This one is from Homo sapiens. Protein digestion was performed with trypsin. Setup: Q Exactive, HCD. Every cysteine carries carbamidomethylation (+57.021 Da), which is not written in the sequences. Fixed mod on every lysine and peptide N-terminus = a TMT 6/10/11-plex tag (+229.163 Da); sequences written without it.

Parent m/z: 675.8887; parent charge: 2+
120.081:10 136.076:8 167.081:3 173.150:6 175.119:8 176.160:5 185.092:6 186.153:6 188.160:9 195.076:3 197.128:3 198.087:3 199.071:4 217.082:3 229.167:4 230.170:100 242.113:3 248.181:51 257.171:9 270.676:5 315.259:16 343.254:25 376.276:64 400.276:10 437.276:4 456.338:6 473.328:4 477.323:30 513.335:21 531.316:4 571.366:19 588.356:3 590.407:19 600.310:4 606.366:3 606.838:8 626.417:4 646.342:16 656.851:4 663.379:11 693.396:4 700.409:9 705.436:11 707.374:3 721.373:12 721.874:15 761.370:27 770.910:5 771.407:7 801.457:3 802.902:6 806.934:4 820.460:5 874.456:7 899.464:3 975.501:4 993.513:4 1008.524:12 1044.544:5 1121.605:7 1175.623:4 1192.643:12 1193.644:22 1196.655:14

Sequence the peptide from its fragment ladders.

The precursor ion at m/z 675.8887 carries charge 2+, so its neutral mass is 1349.763 Da.

The y-ion series, read from the C-terminus, with a start of 19.018 (water plus a proton):
y1 376.276: +357.258 = K(+229.16)
y2 477.323: +101.047 = T
y3 590.407: +113.084 = L/I
y4 705.436: +115.029 = D
y5 820.460: +115.024 = D
y7 1008.524: +188.064 = a gap that could be G + M, or S + T
Going from the last y ion to the whole peptide (MH+): 342.25 = L/I with the terminal +229.16

Series: b; read from: N-terminus; start: a proton (1.007):
b1 343.254: +342.247 = L/I with the terminal +229.16
b2 400.276: +57.022 = G
b3 531.316: +131.040 = M
b4 646.342: +115.026 = D
b5 761.370: +115.028 = D
b6 874.456: +113.086 = L/I
b7 975.501: +101.045 = T
End of the b ladder to MH+ - H2O: 357.26 = K(+229.16)

The matched peptide is LGMDDLTK, calculated mass 1349.763 Da. Caveat: nothing in these steps tells L from I.

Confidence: very strong, 99%
Identified fragments: 376.28: y1 | 477.32: y2 | 590.41: y3 | 705.44: y4 | 820.46: y5 | 1008.52: y7 | 343.25: b1 | 400.28: b2 | 531.32: b3 | 646.34: b4 | 761.37: b5 | 874.46: b6 | 975.50: b7 | 315.26: a1 | 230.17: intact tag